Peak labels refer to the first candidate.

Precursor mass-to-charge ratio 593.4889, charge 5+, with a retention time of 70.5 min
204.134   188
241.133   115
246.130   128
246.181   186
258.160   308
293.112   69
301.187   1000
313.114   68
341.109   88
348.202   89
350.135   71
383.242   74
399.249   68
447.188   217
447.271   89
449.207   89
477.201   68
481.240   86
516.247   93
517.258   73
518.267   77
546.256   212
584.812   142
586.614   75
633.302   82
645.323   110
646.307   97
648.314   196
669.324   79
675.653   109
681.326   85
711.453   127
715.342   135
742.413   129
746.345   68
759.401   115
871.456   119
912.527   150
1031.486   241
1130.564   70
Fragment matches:
y(2)	204.134
a(2)	258.160
y(3)	301.187
int. AMHH	477.201
y(5)	517.258
y(6)	646.307
b(17)^3	681.326
y(12)^2	715.342
y(7)	759.401
First choice: WVAMHHPFTSPKDEHLQYLETDPGK
ID confidence: 90%
Modified residues: none; Elemental formula: C135H195N35O39S; Calculated monoisotopic mass: 2962.4072 Da; Error: +0.3 ppm; Share of listed intensity explained: 37%; Backbone bonds with an ion: 7 of 24; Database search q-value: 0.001; Protein match: Aspartate--tRNA(Asp/Asn) ligase (aspS, Q1LRG2); Location: 454-478; Measured neutral mass: 2962.408 Da

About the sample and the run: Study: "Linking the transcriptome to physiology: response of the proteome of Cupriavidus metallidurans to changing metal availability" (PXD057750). The sample was obtained from Cupriavidus metallidurans CH34. Sample conditions: medium: Tris-buffered mineral salt medium with sodium gluconate. Digestion enzyme: trypsin. Instrument used: Orbitrap Exploris 480. Fragmentation used: HCD.